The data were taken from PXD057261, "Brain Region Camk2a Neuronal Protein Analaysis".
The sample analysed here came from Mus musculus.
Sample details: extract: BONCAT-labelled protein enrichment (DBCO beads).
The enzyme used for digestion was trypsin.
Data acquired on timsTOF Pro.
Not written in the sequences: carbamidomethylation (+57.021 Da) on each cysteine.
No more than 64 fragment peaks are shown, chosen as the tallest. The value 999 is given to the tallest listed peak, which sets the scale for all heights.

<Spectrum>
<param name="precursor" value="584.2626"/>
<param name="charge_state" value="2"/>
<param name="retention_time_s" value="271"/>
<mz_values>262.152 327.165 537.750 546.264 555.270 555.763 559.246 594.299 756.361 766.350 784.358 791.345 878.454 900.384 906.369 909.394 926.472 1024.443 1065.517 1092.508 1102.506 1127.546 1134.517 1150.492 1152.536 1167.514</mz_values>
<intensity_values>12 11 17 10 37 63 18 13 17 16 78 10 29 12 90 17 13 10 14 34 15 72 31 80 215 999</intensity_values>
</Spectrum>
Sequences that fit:
- [-17.0265]-QRGHEAEDSR | very likely, 90%
Modified residues: cyclisation to pyroglutamate on the N-terminus
Molecular formula: C45H70N18O19
Intensity explained: 59%
Protein match: Oxysterol-binding protein 1 (Osbp, Q3B7Z2)
Protein's organism: Mus musculus
Neutral mass: 1166.511 Da
Fragment matches: y2 262.152; y5-H2O 559.246; b7 791.345; y8 900.384; b8 906.369; parent 1167.514